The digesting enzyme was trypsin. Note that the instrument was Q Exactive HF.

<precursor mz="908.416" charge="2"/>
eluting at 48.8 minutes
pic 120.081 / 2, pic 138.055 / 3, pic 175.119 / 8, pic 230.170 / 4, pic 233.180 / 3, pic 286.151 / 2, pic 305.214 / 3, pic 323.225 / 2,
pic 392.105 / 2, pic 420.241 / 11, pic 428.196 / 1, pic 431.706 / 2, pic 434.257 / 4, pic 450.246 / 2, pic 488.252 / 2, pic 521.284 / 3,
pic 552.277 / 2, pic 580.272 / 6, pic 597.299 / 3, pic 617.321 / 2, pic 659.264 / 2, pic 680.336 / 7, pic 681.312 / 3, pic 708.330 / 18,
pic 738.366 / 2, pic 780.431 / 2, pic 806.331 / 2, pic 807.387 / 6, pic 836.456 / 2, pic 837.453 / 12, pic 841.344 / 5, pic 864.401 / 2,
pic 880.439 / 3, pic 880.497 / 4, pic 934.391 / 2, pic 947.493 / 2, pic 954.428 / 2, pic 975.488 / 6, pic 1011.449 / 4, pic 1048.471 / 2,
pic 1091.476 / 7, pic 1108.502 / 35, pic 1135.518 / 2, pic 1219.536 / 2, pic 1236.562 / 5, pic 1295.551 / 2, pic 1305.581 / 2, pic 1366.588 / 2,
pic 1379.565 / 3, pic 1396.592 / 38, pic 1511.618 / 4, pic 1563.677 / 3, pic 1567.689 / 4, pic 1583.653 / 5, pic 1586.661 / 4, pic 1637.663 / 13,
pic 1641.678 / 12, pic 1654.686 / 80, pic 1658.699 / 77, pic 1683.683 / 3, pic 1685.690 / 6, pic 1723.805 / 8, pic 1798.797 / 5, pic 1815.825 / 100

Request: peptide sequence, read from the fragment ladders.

At charge 2+, a precursor m/z of 908.416 gives a neutral mass of 1814.817 Da.

y fragments, read from the C-terminus, starting with one water and one proton (19.018):
y1 175.119: +156.101 = R
y3 450.246: +275.127 = possibly F + Q
y4 521.284: +71.038 = A
y5 681.312: +160.028 = C(+57.02)
y6 841.344: +160.032 = C(+57.02)
y7 954.428: +113.084 = L/I
y8 1011.449: +57.021 = G
y9 1108.502: +97.053 = P
y10 1236.562: +128.060 = Q
y11 1396.592: +160.030 = C(+57.02)
Spacing between the final y ion and MH+: 419.23 = D with the terminal +304.21

The b-ion series, read from the N-terminus, with a start of 1.007 (one proton):
b1 420.241: +419.234 = D with the terminal +304.21
b2 580.272: +160.031 = C(+57.02)
b3 708.330: +128.058 = Q
b? 975.488: +267.158 = an unread stretch
b? 1135.518: +160.030 = C(+57.02)
b? 1295.551: +160.033 = C(+57.02)
b? 1366.588: +71.037 = A
Whole peptide (MH+, less water) minus the last b ion: 431.23 = an unread stretch

Putting the steps together: [TMTpro]-DC[Carbamidomethyl]QPGLC[Carbamidomethyl]C[Carbamidomethyl]A[275.127 Da]R. This is not a full sequence. Any L could be I.

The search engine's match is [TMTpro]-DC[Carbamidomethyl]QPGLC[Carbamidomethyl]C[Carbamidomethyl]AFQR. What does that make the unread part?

The gap of 275.127 is FQ, calculated 275.127.
Its calculated mass is 1814.819 Da, and the precursor gives 1814.817.

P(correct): 0.99
Marked peaks: F immonium at 120.081 | y1 at 175.119 | y2-NH3 at 286.151 | intact tag at 305.214 | C[Carbamidomethyl]C[Carbamidomethyl]A internal at 392.105 | b1 at 420.241 | PGLC[Carbamidomethyl] internal at 428.196 | y3 at 450.246 | y4 at 521.284 | a2 at 552.277 | b2 at 580.272 | PGLC[Carbamidomethyl]C[Carbamidomethyl]A internal at 659.264 | a3 at 680.336 | y5 at 681.312 | b3 at 708.330 | y6 at 841.344 | a6 at 947.493 | y7 at 954.428 | b6 at 975.488 | y8 at 1011.449 | y9-NH3 at 1091.476 | y9 at 1108.502 | b7 at 1135.518 | y10-NH3 at 1219.536 | y10 at 1236.562 | b8 at 1295.551 | b9 at 1366.588 | y11-NH3 at 1379.565 | y11 at 1396.592 | p at 1815.825